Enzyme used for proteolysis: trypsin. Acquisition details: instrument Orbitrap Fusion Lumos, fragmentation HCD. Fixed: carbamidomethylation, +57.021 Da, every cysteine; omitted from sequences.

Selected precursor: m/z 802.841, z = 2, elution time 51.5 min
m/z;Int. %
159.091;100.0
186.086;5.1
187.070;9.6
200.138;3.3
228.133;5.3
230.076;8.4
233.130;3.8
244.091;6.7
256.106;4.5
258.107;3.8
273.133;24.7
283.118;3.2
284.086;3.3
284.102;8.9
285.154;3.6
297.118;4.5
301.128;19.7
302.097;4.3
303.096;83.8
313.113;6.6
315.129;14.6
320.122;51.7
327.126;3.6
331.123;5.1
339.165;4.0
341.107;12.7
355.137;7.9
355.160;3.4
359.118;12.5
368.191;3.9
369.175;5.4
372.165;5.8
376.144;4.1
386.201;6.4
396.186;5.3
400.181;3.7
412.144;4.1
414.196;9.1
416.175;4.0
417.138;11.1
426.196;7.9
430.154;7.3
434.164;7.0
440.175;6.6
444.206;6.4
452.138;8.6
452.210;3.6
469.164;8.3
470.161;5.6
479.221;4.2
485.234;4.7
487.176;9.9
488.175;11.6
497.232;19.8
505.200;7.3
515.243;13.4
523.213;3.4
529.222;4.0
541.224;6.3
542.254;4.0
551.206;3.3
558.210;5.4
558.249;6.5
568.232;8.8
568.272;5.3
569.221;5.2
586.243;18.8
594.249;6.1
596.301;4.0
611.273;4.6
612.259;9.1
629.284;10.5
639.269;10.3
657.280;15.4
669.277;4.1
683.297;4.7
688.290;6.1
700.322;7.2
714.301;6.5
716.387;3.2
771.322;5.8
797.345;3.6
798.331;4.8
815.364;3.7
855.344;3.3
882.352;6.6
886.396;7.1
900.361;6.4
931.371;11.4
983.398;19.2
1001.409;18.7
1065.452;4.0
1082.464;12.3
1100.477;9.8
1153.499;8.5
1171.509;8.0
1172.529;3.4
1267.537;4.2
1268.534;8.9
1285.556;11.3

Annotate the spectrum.
mz,ion
159.091,immonium W
186.086,internal-AN
187.070,internal-GE
200.138,internal-QV-28
228.133,internal-QV
230.076,b3
244.091,internal-GGE
258.107,internal-EQ
273.133,internal-NW-28
284.086,internal-DGE-18
285.154,internal-VAN
297.118,internal-GEQ-18
301.128,internal-NW
302.097,internal-DGE
315.129,internal-GEQ
320.122,y2
331.123,a4
341.107,b4-18
359.118,b4
372.165,internal-ANW
386.201,internal-TVAN
414.196,internal-GEQV
417.138,y3-17
430.154,internal-DGEQ
434.164,y3
469.164,b5-18
487.176,b5
488.175,y4-17
505.200,y4
558.249,a6
568.232,b6-18
569.221,b6-17
586.243,b6
629.284,a7
639.269,b7-18
657.280,b7
688.290,y6-17
714.301,b8
771.322,b9
882.352,b10-18
900.361,b10
931.371,y9-17
983.398,b11-18
1001.409,b11
1082.464,b12-18
1100.477,b12
1153.499,b13-18
1171.509,b13
1267.537,b14-18
1268.534,b14-17
1285.556,b14

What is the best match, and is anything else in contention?
GDGEQVAGGETVANWD
ID confidence: 0.99
Competing matches: none in contention